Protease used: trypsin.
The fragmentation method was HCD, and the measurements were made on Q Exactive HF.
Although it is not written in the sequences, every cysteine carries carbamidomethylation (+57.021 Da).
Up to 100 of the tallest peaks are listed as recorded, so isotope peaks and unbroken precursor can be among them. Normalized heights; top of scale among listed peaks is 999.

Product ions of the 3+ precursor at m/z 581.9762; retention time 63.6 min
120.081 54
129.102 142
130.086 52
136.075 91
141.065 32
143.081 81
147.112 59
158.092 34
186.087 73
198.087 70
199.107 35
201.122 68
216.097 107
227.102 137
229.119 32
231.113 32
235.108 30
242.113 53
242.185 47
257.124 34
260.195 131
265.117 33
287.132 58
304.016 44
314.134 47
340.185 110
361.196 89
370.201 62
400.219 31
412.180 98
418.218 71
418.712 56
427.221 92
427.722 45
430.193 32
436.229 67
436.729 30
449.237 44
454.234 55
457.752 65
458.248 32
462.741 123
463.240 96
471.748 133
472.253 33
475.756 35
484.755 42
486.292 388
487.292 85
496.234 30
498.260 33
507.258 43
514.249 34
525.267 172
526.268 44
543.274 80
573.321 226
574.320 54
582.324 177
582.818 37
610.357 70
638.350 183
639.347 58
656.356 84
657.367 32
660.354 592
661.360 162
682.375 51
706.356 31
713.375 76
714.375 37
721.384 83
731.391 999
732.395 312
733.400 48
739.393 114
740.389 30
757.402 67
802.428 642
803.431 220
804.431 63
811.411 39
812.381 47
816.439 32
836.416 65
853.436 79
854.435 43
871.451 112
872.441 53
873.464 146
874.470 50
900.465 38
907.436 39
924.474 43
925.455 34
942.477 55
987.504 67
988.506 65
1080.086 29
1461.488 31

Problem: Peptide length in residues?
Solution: The peptide has 17 residues.

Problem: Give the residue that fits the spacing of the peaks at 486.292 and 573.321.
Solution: Taking the difference yields 87.029, in agreement with serine (S), residue mass 87.032.

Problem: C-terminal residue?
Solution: That is lysine (K).

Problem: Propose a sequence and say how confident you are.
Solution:
1. EGKDILTNAAASSPELK (99%)

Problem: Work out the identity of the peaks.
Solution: 129.102 is y1-H2O, 130.086 is y1-NH3, 143.081 is int. AA, 147.112 is y1, 158.092 is int. NA-CO, 186.087 is int. NA, 198.087 is int. TN-H2O, 199.107 is int. PE-CO, 201.122 is int. DI-CO, 216.097 is int. TN, 227.102 is int. PE, 229.119 is int. DI, 242.185 is y2-H2O, 257.124 is int. NAA, 260.195 is y2, 287.132 is int. TNA, 314.134 is int. SPE, 340.185 is int. PEL, 370.201 is b7-H2O++, 400.219 is int. LTNA, 412.180 is b4-H2O, 427.221 is b8-H2O++, 427.722 is b8-H2O++ M+1, 430.193 is b4, 436.229 is b8++, 436.729 is b8++ M+1, 462.741 is b9-H2O++, 463.240 is b9-H2O++ M+1, 471.748 is b9++, 472.253 is b9++ M+1, 486.292 is y4, 487.292 is y4 M+1, 498.260 is b10-H2O++, 507.258 is b10++, 525.267 is b5-H2O, 526.268 is b5-H2O M+1, 543.274 is b5, 573.321 is y5, 574.320 is y5 M+1, 638.350 is b6-H2O, 656.356 is b6, 660.354 is y6, 661.360 is y6 M+1, 713.375 is y7-H2O, 714.375 is y7-H2O M+1, 731.391 is y7, 732.395 is y7 M+1, 733.400 is y7 M+2, 739.393 is b7-H2O, 757.402 is b7, 802.428 is y8, 803.431 is y8 M+1, 804.431 is y8 M+2, 853.436 is b8-H2O, 854.435 is b8-H2O M+1, 871.451 is b8, 873.464 is y9, 874.470 is y9 M+1, 924.474 is b9-H2O, 925.455 is b9-NH3, 942.477 is b9, 987.504 is y10, 988.506 is y10 M+1

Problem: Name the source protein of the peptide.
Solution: Ribulose bisphosphate carboxylase large chain (cbbL, A0A944M9Q7, Candidatus Thiodiazotropha), residues 432 to 448; it is shared, with other genes numbering 1.

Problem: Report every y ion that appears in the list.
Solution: y1, y2, y4, y5, y6, y7, y8, y9 and y10.

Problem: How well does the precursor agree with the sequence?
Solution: The mass error is +1.0 ppm, as the calculated m/z is 581.9756.